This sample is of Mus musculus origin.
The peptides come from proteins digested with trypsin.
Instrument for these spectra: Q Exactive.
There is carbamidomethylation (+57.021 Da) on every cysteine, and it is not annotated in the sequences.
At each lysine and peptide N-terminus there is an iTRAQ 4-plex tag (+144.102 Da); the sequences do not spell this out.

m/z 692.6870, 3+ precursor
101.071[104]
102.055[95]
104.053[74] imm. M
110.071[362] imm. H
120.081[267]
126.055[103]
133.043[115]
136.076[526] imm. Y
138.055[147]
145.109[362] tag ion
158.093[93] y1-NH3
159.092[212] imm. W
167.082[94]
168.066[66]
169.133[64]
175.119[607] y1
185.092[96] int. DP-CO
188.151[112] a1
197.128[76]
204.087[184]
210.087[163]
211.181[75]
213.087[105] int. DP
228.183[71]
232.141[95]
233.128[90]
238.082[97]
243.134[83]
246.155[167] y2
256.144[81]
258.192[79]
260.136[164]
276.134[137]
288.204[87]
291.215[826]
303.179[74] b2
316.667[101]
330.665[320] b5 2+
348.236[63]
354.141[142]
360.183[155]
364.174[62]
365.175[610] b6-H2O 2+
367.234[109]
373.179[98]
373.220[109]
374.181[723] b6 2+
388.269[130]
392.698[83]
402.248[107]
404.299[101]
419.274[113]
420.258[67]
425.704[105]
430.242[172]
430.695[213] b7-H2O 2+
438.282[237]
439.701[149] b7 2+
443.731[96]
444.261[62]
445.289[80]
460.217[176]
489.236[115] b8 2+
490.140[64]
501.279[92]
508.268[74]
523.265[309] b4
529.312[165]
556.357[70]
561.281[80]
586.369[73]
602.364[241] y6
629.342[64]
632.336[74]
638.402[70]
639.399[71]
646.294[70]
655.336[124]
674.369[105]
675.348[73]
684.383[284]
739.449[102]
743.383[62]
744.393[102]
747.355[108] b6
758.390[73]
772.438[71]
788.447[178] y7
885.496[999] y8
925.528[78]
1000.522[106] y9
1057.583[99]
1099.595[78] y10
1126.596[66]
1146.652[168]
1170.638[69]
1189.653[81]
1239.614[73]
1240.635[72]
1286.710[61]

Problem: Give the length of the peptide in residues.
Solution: 18 residues.

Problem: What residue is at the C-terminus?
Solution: R, arginine.

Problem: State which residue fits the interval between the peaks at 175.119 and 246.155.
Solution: The difference is 71.036, which corresponds to alanine (A), residue mass 71.037.

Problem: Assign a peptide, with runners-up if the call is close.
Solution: ASYGHSMVVDPWGTVVAR
How sure: almost certain
Could also be: none in contention

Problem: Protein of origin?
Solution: Deaminated glutathione amidase (Nit1, Q8VDK1), residues 263 to 280.

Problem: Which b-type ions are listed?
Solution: b2, b4, b5, b6, b7 and b8.

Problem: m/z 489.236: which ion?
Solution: What appears at m/z 489.236 is b8 2+, namely the first 8 residues (ASYGHSMV), charge 2+.